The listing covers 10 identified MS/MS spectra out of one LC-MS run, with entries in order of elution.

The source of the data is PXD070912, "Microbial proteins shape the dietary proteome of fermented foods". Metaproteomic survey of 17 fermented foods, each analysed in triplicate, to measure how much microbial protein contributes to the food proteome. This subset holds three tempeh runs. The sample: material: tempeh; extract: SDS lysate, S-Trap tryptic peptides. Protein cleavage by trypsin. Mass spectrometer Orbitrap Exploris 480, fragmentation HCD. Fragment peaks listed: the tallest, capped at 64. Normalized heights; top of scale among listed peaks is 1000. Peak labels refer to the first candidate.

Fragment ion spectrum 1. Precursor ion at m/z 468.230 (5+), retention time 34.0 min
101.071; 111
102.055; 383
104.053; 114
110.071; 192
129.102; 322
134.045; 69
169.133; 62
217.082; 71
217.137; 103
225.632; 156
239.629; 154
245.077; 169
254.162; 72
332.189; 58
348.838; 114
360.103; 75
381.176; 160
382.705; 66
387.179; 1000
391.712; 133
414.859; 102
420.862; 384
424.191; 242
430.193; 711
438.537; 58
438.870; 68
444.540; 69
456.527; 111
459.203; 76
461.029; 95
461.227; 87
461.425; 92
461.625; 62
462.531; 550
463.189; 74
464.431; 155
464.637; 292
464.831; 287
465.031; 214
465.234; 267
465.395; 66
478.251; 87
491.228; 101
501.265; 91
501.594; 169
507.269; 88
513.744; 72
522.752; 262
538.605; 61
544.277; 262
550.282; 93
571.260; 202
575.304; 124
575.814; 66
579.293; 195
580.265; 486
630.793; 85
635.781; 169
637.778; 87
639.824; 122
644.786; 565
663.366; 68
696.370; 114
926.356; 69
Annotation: y9(2+) at 575.30, y10(2+) +E at 639.82, y11(2+) +L at 696.37, y12(3+) +Q at 507.27, y13(3+) +E at 550.28, y14(3+) +S at 579.29, a2 at 217.14, Q immonium at 101.07, E immonium at 102.06, M immonium at 104.05
Hits:
- IMDNQSEQLEGKEKKQM[Oxidation]ER [very likely]

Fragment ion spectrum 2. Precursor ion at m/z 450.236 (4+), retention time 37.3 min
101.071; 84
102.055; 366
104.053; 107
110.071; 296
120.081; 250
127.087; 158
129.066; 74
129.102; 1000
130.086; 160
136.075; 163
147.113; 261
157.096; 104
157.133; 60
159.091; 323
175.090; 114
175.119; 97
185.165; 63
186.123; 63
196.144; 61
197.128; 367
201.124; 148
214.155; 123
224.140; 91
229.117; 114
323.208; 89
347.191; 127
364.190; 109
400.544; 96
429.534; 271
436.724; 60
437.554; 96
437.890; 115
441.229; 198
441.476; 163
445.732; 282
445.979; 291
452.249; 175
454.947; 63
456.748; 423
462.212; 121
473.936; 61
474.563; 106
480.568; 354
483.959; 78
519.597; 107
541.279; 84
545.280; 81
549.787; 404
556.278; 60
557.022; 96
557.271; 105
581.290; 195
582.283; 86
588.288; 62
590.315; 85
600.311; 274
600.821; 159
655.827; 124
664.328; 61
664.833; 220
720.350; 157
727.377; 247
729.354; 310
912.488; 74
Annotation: y1 +K at 147.11, y3 +AE at 347.19, y5 +KD at 590.32, y6 +H at 727.38, y6(2+) at 364.19, y8 +GK at 912.49, y8(2+) at 456.75, y9(2+) +W at 549.79, y10(2+) +T at 600.31, y10(3+) at 400.54, y11(2+) +E at 664.83, y12(2+) +E at 729.35, y13(3+) +V at 519.60, y1-18 at 129.10, y1-17 at 130.09, y9-17(2+) at 541.28, y11-18(2+) at 655.83, y12-18(2+) at 720.35, b2-18 at 224.14, b3-18 at 323.21, b4-18 at 452.25, b5-18 at 581.29, b5-17 at 582.28, a1 at 101.07, a2 at 214.16, precursor-18(4+) at 445.73, precursor-17(4+) at 445.98, GK internal at 186.12, VE-28 internal at 201.12, VE internal at 229.12, E immonium at 102.06, H immonium at 110.07, W immonium at 159.09
Hits:
- QLVEETWGKHKDAEK [near certain]

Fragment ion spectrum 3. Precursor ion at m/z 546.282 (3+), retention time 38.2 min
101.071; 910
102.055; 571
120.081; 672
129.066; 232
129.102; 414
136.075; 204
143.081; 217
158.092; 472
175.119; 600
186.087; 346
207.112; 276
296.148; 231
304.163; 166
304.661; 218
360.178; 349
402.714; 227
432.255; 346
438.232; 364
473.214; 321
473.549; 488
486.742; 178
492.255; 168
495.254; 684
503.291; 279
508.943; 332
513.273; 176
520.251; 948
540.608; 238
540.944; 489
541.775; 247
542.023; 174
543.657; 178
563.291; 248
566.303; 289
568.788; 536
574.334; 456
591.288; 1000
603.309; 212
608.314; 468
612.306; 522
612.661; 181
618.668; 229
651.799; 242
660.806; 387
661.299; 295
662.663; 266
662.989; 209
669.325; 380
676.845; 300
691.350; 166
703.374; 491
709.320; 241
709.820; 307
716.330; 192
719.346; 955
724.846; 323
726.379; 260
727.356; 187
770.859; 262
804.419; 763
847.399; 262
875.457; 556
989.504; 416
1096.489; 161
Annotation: y1 +R at 175.12, y4 +GLS at 432.26, y10 at 1096.49, y12(2+) +KK at 676.85, y13(2+) +V at 726.38, b2 +NA at 186.09, a2 at 158.09, precursor-17(3+) at 540.61, E immonium at 102.06, F immonium at 120.08
Hits:
- NAVKKFGTDEDGLSR [very likely]
Probably mixed in: YRAEAQQNSFNATEAAKER, 4+, precursor 546.77. Ions: y2 at 304.16, y4 at 503.29, b4 at 520.25, y5 at 574.33, b5 at 591.29, y6 at 703.37, b6 at 719.35, y7 at 804.42, b7 at 847.40, y8 at 875.46, y9 at 989.50

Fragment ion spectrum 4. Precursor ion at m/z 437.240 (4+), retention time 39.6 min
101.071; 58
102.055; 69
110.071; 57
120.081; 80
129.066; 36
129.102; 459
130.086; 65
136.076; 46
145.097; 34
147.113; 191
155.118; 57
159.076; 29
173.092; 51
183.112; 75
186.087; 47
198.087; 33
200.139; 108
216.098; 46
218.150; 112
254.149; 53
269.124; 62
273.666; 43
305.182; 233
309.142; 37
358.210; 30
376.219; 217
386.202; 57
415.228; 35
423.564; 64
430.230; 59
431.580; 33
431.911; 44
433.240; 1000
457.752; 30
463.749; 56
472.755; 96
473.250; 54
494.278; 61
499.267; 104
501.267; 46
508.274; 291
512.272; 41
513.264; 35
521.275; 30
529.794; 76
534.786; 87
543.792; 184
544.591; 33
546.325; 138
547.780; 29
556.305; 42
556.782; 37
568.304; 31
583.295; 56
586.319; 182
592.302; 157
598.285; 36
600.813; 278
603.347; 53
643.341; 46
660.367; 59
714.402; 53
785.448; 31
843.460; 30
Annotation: y1 +K at 147.11, y2 +A at 218.15, y3 +S at 305.18, y4 +A at 376.22, y5 +G at 433.24, y6 +I at 546.33, y6(2+) at 273.67, y7 +N at 660.37, b2 +KA at 200.14, b4 +GE at 386.20, b6 +SI at 586.32, b8 +KE at 843.46, b9(2+) +T at 472.76, b10(2+) +A at 508.27, b11(2+) +A at 543.79, b12(2+) +N at 600.81, y1-18 at 129.10, y1-17 at 130.09, y4-18 at 358.21, y5-18 at 415.23, y7-17 at 643.34, b2-17 at 183.11, b3-18(2+) at 120.08, b6-18 at 568.30, b9-18(2+) at 463.75, b10-18(2+) at 499.27, b11-18(2+) at 534.79, b12-17(2+) at 592.30, AG-28 internal at 101.07, AG internal at 129.07, TA-28 internal at 145.10, AS internal at 159.08, TA internal at 173.09, AN internal at 186.09, GAS-18 internal at 198.09, GAS internal at 216.10, KETA internal at 430.23, E immonium at 102.06
Hits:
- KAGESIKETAANIGASAK [near certain]

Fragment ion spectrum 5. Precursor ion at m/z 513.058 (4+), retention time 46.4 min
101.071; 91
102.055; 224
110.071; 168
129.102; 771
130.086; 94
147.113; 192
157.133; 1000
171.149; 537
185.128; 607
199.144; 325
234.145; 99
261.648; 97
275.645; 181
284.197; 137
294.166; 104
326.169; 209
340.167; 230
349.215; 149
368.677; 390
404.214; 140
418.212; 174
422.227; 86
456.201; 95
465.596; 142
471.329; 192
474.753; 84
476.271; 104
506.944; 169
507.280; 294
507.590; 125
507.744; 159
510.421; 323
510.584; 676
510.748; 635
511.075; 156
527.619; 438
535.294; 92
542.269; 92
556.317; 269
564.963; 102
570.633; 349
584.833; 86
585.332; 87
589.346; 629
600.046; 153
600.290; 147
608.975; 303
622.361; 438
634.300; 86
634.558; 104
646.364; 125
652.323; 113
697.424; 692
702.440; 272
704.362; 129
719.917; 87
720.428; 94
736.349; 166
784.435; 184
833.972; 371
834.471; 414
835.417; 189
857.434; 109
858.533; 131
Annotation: y1 +K at 147.11, y4 +PVK at 471.33, y6 +PE at 697.42, y6(2+) at 349.22, y12(2+) at 719.92, y13(2+) +E at 784.44, y14(2+) +V at 833.97, y14(3+) at 556.32, y15(3+) +V at 589.35, y16(3+) +V at 622.36, b2 +AL at 185.13, b3 +V at 284.20, y1-18 at 129.10, y1-17 at 130.09, a2 at 157.13, EPV internal at 326.17, E immonium at 102.06, y14(2+) M+1 at 834.47
Hits:
- ALVVVEKENEKIPEPVKK [very likely]

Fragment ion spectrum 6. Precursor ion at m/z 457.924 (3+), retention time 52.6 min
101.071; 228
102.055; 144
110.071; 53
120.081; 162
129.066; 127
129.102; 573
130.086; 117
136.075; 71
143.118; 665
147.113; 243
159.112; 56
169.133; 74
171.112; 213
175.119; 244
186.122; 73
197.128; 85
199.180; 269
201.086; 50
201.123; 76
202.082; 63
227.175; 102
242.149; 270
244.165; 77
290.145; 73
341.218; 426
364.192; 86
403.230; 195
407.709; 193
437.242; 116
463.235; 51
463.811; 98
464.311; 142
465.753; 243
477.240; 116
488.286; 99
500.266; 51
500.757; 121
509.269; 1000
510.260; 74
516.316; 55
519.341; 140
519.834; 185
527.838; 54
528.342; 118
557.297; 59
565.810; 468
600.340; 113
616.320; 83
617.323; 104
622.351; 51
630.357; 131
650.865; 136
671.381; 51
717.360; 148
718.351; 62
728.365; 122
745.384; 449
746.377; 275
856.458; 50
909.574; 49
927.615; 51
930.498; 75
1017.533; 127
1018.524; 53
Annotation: y1 +R at 175.12, y2 +D at 290.15, y3 +I at 403.23, y4 +I at 516.32, y5 +N at 630.36, y6 +D at 745.38, y7(2+) +K at 437.24, y8 +G at 930.50, y8(2+) at 465.75, y9 +S at 1017.53, y9(2+) at 509.27, y10(2+) +I at 565.81, y11(2+) +L at 622.35, y12(2+) +G at 650.87, b2 +AG at 129.07, b3 +L at 242.15, b9 at 856.46, y6-17 at 728.37, y6-18(2+) at 364.19, y9-18(2+) at 500.27, y9-17(2+) at 500.76, y10-17(2+) at 557.30, a2 at 101.07, GL-28 internal at 143.12, GL internal at 171.11, GK internal at 186.12, LI-28 internal at 199.18, IS internal at 201.12, LI internal at 227.18, NII internal at 341.22
Hits:
- AGLISGKDNIIDR [near certain]

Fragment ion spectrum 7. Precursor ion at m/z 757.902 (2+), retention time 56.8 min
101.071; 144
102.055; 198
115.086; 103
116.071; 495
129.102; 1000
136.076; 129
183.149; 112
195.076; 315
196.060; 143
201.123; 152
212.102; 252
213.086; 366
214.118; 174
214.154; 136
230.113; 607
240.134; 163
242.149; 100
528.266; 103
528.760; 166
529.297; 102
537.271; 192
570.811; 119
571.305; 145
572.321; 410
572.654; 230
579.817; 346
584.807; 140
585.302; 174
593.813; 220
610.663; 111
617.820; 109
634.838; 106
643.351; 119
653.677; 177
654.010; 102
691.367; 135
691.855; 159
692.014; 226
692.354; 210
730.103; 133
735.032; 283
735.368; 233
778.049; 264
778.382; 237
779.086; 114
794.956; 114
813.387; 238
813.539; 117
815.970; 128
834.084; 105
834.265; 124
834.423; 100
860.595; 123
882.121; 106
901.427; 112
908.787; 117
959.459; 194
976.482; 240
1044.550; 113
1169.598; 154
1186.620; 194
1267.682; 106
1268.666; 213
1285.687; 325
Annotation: y1 +P at 116.07, y2 +N at 230.11, b2 +QL at 242.15, b9 at 976.48, b10(2+) +P at 537.27, b11 +L at 1186.62, b11(2+) at 593.81, b12 +V at 1285.69, b12(2+) at 643.35, y2-18 at 212.10, y2-17 at 213.09, b9-17 at 959.46, b10-18(2+) at 528.27, b10-17(2+) at 528.76, b11-17 at 1169.60, b11-18(2+) at 584.81, b11-17(2+) at 585.30, b12-18 at 1267.68, b12-17 at 1268.67, b12-17(2+) at 634.84, b13-18(2+) at 691.37, b13-17(2+) at 691.86, a1 at 101.07, a2 at 214.15, Y immonium at 136.08, b13-17(2+) M+1 at 692.35
Hits:
- QLKYQGNSGPLVNP [very likely]

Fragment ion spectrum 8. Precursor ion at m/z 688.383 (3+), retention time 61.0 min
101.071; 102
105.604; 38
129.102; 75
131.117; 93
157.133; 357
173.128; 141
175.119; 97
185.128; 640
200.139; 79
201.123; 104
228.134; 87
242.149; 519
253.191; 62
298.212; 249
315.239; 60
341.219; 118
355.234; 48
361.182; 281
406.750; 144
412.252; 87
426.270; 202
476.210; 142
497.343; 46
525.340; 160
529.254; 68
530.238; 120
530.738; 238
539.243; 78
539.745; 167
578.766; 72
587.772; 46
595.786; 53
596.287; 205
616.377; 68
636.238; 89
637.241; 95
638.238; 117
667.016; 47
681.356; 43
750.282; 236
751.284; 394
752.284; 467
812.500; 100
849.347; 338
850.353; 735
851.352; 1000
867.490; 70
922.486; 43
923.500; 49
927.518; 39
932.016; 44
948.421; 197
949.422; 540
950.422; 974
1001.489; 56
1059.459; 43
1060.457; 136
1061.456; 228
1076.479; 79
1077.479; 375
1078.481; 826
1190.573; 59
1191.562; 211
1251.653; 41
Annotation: y1 +R at 175.12, y5 at 616.38, y7 +PV at 812.50, y7(2+) at 406.75, y8 +D at 927.52, y15(2+) at 867.49, y16(2+) +E at 932.02, b2 +TV at 201.12, b11 at 1251.65, y3-17(2+) at 200.14, y16-17(2+) at 923.50, a2 at 173.13
Hits:
- TVEPIKEEPLDPVAEKLR [very likely]

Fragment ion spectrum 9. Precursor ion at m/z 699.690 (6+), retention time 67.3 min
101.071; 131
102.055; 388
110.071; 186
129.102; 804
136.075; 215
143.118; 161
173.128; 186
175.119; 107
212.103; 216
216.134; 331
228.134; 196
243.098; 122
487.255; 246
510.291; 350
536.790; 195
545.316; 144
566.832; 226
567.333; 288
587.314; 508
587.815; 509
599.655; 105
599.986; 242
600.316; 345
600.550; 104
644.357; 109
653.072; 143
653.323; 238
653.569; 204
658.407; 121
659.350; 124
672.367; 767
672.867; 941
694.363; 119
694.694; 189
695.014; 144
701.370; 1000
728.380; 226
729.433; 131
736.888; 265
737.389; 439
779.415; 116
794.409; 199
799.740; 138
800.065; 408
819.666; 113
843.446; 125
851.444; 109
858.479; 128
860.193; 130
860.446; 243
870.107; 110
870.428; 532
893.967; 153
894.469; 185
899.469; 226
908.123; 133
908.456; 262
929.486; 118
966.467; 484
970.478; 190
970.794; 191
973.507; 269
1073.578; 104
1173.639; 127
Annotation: y1 +R at 175.12, y4 +QNK at 545.32, y6 +AI at 729.43, y7 +E at 858.48, y8 +D at 973.51, y8(2+) at 487.26, y9(2+) +V at 536.79, y10(2+) +T at 587.31, y12(2+) +GL at 672.37, y13(2+) +E at 736.89, y16(3+) +PNL at 599.66, b2 +SK at 216.13, y13-17(2+) at 728.38, Q immonium at 101.07, E immonium at 102.06, H immonium at 110.07, Y immonium at 136.08, y10(2+) M+1 at 587.82, y12(2+) M+1 at 672.87, y13(2+) M+1 at 737.39
Hits:
- SKLDSQVYGDHTSQITKEHLEPNLEGLTVDEAIQNKR [very likely]

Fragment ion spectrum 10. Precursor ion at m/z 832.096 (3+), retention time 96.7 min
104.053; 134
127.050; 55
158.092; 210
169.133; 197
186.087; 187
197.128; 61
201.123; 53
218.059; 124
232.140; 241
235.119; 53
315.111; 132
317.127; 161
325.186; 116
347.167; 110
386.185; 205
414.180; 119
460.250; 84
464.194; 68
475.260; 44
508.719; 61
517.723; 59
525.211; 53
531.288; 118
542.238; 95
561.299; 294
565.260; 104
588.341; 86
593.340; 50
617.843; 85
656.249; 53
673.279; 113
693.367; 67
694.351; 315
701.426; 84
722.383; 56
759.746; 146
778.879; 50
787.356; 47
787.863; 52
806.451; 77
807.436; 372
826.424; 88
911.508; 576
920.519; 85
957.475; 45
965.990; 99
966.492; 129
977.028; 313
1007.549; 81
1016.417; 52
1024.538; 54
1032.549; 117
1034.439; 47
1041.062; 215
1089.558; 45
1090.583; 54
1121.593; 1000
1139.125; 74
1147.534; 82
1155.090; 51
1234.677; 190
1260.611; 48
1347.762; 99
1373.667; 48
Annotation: y5 at 593.34, y6 +E at 722.38, y9 +SSK at 1024.54, y10 +P at 1121.59, y10(2+) at 561.30, y11 +L at 1234.68, y11(2+) at 617.84, y12 +L at 1347.76, y16(2+) at 911.51, y17(2+) +M at 977.03, y18(2+) +Q at 1041.06, y19(2+) +V at 1090.58, y20(2+) +P at 1139.13, y20(3+) at 759.75, b2 +C[Carbamidomethyl]G at 218.06, b3 +P at 315.11, b4 +V at 414.18, b5 +Q at 542.24, b6 +M at 673.28, b9 +PYT at 1034.44, b10 +L at 1147.53, b11 +L at 1260.61, y1-17 at 158.09, y8-18(2+) at 460.25, y18-17(2+) at 1032.55, b5-17 at 525.21, b6-17 at 656.25, a4 at 386.19, precursor-17(3+) at 826.42, PV-28 internal at 169.13, PV internal at 197.13, PVQ internal at 325.19, PYTLL internal at 588.34, PYTLLL internal at 701.43, M immonium at 104.05
Hits:
- C[Carbamidomethyl]GPVQMPYTLLLPSSKEGLTFR [near certain]